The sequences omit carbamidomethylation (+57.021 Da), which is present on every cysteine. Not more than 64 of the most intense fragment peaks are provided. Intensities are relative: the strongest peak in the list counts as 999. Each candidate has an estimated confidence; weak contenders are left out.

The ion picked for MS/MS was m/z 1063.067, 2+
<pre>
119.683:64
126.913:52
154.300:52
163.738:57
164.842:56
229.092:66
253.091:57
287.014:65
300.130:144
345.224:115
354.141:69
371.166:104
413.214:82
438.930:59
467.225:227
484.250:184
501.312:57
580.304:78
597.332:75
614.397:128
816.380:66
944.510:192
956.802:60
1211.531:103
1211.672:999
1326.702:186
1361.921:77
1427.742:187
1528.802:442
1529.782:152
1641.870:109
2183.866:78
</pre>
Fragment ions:
y3 +IGR: 345.224
y5 +GV: 501.312
y6 +L: 614.397
y9 +SQD: 944.510
y12 +PAV: 1211.672
y13 +D: 1326.702
y14 +T: 1427.742
y15 +T: 1528.802
y16 +I: 1641.870
b4: 413.214
b5 +A: 484.250
b6 +I: 597.332
b5-NH3: 467.225
b6-NH3: 580.304
internal-NN: 229.092
internal-ANN: 300.130
internal-ANNA: 371.166
Shortlist:
1. LANNAITTDPAVSQDLGVIGR: 0.99
Chemical formula: C90H153N27O32
Explained intensity: 76%
Bonds covered: 10 of 20
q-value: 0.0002
Protein match: UPF0182 protein Rv3193c (Rv3193c, P9WFL3)
Residues whose order the peaks leave open: L1-N4, P10-V12, S13-D15, G17-V18, I19-R21

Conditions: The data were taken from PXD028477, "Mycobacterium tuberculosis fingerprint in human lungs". Organisms in this study: Homo sapiens and Mycobacterium tuberculosis H37Rv. The sample: material: exhaled breath condensate; extract: total protein, trypsin digest. The protein sample was treated with trypsin for digestion. Measurements were performed with Q Exactive HF-X as the instrument.